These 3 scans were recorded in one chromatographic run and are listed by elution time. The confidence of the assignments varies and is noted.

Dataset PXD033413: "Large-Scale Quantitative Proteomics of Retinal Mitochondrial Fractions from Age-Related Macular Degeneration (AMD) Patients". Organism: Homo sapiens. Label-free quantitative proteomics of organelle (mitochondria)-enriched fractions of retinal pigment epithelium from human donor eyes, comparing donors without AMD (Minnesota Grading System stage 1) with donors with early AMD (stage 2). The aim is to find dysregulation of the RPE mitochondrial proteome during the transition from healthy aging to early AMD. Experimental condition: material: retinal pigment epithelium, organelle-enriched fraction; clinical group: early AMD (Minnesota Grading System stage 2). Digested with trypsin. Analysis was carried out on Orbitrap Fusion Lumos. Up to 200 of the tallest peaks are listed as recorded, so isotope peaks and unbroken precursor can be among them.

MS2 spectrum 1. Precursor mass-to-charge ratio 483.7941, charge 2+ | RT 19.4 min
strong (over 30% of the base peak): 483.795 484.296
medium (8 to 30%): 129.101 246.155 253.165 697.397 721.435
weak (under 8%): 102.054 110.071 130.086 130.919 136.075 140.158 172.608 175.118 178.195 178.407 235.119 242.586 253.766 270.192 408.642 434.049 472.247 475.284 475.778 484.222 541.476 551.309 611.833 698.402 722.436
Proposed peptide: LRPKPEAR (95%)
Mods: none | Mass error: -3.5 ppm | Cleavages seen: 4 of 7 | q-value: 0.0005 | Observed mass: 965.574 Da | Residues the ladder does not order: L1-R2, P3-K4, P5-E6
Interpreted peaks:
* 102.05 = imm E
* 175.12 = y1
* 246.16 = y2
* 253.17 = b2-NH3
* 270.19 = b2
* 472.25 = y4
* 475.28 = precursor-NH3++
* 483.80 = precursor++
* 484.30 = precursor++ isotope
* 697.40 = y6
* 698.40 = y6 isotope
* 721.44 = b6
* 722.44 = b6 isotope

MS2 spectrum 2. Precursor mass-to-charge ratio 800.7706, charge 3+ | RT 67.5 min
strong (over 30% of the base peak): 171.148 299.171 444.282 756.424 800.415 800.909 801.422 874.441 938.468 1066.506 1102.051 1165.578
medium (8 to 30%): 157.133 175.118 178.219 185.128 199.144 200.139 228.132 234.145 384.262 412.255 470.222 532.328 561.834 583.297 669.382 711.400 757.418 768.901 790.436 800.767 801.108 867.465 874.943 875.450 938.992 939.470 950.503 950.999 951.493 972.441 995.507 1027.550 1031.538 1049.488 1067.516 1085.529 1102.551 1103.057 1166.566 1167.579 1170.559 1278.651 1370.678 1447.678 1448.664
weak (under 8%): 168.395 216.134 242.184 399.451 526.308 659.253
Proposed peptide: IANLLKPDKEIVQDGD[Dehydrated]HMIIR (45%); IANLLKPDKEIVQD[Dehydrated]GDHMIIR (45%)
Observed mass: 2399.290 Da
Interpreted peaks (top candidate):
* 157.13 = a2
* 175.12 = y1
* 185.13 = b2
* 200.14 = int. NL-CO
* 228.13 = int. NL
* 242.18 = int. LK
* 299.17 = b3
* 384.26 = y3-NH3
* 412.26 = b4
* 470.22 = int. PDKE
* 532.33 = y4
* 561.83 = b10++
* 583.30 = y10++
* 669.38 = y5
* 800.77 = precursor+++
* 801.11 = precursor+++ isotope
* 874.44 = y15++
* 874.94 = y15++ isotope
* 875.45 = y15++ 2nd isotope
* 1049.49 = y9-NH3
* 1066.51 = y9
* 1067.52 = y9 isotope
* 1165.58 = y10
* 1278.65 = y11

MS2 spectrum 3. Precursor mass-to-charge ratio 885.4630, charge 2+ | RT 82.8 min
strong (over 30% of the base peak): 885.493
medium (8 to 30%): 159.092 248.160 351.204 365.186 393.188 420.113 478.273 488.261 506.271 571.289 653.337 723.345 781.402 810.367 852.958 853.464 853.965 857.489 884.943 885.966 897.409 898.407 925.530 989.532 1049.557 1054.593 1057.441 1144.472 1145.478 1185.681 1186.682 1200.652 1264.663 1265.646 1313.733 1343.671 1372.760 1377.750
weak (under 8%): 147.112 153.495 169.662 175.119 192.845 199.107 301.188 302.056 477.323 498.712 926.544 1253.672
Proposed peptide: GPTHLFQPSLVLDM[Oxidation]AK (90%)
Mods: oxidation on M14 | Mass error: -3.8 ppm | Cleavages seen: 6 of 15 | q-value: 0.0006 | Observed mass: 1768.911 Da | Residues the ladder does not order: G1-H4, P8-D13, M14-A15
Interpreted peaks:
* 147.11 = y1
* 301.19 = y3-CH4SO
* 365.19 = y3
* 393.19 = b4
* 488.26 = b5-H2O
* 506.27 = b5
* 653.34 = b6
* 781.40 = b7
* 853.46 = precursor-CH4SO++
* 853.97 = precursor-CH4SO++ isotope
* 925.53 = y9-CH4SO
* 989.53 = y9
* 1264.66 = y11
* 1377.75 = y12